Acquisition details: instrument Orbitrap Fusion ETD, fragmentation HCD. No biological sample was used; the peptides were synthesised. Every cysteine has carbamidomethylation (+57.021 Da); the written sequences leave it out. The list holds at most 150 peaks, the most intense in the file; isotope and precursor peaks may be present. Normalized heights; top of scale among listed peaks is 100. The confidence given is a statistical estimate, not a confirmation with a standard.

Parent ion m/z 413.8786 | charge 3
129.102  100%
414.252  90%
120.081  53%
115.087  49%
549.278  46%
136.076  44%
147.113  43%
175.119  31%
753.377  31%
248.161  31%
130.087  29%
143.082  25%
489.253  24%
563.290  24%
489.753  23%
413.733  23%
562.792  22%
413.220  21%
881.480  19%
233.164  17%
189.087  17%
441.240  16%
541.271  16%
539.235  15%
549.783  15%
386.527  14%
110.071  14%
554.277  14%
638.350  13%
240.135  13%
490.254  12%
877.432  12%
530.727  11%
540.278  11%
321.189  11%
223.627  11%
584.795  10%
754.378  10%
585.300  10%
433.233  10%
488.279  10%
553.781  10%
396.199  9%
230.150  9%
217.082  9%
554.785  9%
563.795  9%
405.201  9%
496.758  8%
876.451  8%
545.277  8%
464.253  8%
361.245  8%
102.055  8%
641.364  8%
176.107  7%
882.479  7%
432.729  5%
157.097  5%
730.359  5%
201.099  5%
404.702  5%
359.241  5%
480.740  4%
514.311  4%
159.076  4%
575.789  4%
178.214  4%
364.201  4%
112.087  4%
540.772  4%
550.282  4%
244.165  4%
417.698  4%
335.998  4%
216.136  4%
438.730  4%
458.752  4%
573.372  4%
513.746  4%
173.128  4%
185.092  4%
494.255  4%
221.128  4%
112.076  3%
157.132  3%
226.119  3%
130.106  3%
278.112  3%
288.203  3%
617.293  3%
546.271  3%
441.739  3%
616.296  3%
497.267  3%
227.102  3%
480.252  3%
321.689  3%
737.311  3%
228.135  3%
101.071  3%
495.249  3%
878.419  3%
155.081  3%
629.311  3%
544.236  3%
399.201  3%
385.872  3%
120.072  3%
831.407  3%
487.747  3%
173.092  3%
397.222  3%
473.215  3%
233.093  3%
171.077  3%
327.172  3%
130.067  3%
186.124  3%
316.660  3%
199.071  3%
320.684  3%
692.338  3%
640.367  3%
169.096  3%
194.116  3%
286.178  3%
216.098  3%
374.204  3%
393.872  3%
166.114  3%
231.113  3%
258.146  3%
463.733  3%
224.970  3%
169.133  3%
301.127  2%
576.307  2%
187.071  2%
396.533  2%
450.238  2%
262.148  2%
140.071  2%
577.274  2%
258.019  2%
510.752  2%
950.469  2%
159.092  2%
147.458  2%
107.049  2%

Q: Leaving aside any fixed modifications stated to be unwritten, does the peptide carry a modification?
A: None.

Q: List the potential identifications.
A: AASEKDYNLTK (almost certain, 99%)

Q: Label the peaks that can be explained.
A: y1 at 147.11; y2 at 248.16; y3 at 361.25; y5 at 638.35; y6 at 753.38; y7 at 881.48; y7²⁺ at 441.24; y9²⁺ at 549.28; y10²⁺ at 584.80; b2 at 143.08; y1-H2O at 129.10; y1-NH3 at 130.09; y2-H2O at 230.15; y7-NH3²⁺ at 432.73; y8-H2O²⁺ at 496.76; y10-H2O²⁺ at 575.79; a2 at 115.09; E immonium at 102.06; Y immonium at 136.08; y1-H2O+i at 130.11; y7²⁺+i at 441.74; y8-H2O²⁺+i at 497.27; y9²⁺+i at 549.78; y9²⁺+2i at 550.28; y10²⁺+i at 585.30; y6+i at 754.38; y7+i at 882.48